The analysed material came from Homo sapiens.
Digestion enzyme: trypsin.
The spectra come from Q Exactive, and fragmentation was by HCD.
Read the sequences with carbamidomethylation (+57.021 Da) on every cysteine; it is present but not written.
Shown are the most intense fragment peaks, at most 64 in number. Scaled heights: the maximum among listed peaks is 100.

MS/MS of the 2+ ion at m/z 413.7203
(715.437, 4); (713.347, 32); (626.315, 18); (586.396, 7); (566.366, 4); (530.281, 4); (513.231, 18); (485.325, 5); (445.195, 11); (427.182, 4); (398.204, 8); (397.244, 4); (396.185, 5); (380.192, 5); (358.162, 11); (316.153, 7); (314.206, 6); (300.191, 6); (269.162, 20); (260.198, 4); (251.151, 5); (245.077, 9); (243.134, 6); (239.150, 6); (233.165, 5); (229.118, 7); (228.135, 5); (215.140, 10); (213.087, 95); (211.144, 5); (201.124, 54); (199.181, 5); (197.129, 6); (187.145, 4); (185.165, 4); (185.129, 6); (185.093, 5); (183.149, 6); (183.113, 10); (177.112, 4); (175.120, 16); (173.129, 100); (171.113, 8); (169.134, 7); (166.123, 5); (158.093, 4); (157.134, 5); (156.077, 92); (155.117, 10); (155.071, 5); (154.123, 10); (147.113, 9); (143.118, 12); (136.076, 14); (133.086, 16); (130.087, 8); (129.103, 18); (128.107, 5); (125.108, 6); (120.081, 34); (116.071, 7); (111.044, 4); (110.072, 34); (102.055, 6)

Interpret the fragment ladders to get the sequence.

For precursor m/z 413.7203 and charge 2+: neutral mass 825.426 Da.

y ions: C-terminus first, starting mass water plus a proton (19.018):
y1 156.077: +137.059 = H
y2 269.162: +113.085 = L/I
y3 398.204: +129.042 = E
y4 513.231: +115.027 = D
y5 626.315: +113.084 = L/I
y6 713.347: +87.032 = S
Delta (MH+ - last y): 113.09 = L/I

b ions read from the N-terminal end; the starting point is a proton (1.007):
b2 201.124: +200.117 = a gap consistent with L/I + S, or T + V
b3 314.206: +113.082 = L/I

Match = LSLDELH, mass (calc.) = 825.423 Da. Telling L from I takes more than these masses.

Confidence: confident, 99%
Explained peaks: 102.055 = imm. E, 110.072 = imm. H, 156.077 = y1+, 173.129 = a2+, 183.113 = b2-H2O+, 201.124 = b2+, 215.140 = int. EL-CO, 229.118 = int. LD, 243.134 = int. EL, 245.077 = int. DE, 251.151 = y2-H2O+, 269.162 = y2+, 314.206 = b3+, 316.153 = int. SLD, 358.162 = int. LDE, 380.192 = y3-H2O+, 398.204 = y3+, 445.195 = int. SLDE, 513.231 = y4+, 626.315 = y5+, 713.347 = y6+